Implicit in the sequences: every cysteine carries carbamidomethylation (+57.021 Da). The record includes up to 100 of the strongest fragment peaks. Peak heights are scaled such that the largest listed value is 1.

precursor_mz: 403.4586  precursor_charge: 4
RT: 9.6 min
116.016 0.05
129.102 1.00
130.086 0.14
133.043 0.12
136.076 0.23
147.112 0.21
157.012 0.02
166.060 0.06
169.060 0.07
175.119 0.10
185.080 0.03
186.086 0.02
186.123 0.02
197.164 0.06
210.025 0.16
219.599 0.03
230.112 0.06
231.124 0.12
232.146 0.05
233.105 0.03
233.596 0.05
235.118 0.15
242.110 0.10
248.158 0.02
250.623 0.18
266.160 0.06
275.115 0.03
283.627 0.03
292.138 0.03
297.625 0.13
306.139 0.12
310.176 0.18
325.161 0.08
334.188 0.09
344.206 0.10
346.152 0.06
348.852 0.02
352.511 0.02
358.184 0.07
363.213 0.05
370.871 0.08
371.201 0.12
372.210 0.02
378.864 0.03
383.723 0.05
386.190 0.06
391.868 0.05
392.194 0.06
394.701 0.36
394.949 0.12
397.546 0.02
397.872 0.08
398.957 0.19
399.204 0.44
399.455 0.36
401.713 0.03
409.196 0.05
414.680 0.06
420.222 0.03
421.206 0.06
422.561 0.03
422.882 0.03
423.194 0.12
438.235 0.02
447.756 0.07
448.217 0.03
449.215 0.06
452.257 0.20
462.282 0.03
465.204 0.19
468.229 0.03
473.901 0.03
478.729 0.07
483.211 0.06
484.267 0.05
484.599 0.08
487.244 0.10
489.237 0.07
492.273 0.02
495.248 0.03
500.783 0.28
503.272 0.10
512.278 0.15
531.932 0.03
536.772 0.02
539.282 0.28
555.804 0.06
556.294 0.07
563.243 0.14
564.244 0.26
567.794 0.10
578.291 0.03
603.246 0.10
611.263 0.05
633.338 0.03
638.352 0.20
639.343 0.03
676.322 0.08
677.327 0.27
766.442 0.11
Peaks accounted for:
mz,ion
147.112,y1
310.176,y2
438.235,y3
539.282,y4
638.352,y5
766.442,y6
383.723,y6 2+
452.257,y7 2+
500.783,y8 2+
334.188,y8 3+
633.338,y10 2+
422.561,y10 3+
484.267,y12 3+
346.152,b3
483.211,b4
242.110,b4 2+
611.263,b5
306.139,b5 2+
423.194,b7 2+
487.244,b8 2+
325.161,b8 3+
536.772,b9 2+
358.184,b9 3+
391.868,b10 3+
129.102,y1-H2O
130.086,y1-NH3
420.222,y3-H2O
421.206,y3-NH3
492.273,y8-NH3 2+
555.804,y9-H2O 2+
556.294,y9-NH3 2+
465.204,b4-H2O
233.105,b4-H2O 2+
233.596,b4-NH3 2+
297.625,b5-NH3 2+
414.680,b7-NH3 2+
478.729,b8-NH3 2+
578.291,b10-H2O 2+
133.043,a1
398.957,p-H2O 4+
399.204,p-NH3 4+
186.123,internal GK
230.112,internal TQ
235.118,internal PH
266.160,internal KH
363.213,internal PHK
462.282,internal PHKV
136.076,imm(Y)
399.455,p-NH3 4+ iso1
484.599,y12 3+ iso1
Suggested sequence: CGKHQPHKVTQYK
Chance of being right: 90%
Other candidates: none found
Modifications: only the fixed ones; Formula: C70H111N23O19S; Calculated monoisotopic mass: 1609.8147 Da; Mass error: -5.8 ppm; Intensity explained: 62%; Bonds covered: 11 of 12; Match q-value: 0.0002; Precursor neutral mass: 1609.805 Da; Residues whose order the peaks leave open: G2-K3

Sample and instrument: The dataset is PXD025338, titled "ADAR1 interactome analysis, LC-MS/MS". The sample was prepared from Homo sapiens. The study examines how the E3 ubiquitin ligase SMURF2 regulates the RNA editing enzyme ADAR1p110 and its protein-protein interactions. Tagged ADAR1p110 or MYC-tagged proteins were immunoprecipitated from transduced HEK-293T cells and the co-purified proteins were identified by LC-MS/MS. Experimental condition: strain: HEK-293T; material: cells. Proteins were subjected to digestion with trypsin. MS instrument: Q Exactive | fragmentation: HCD.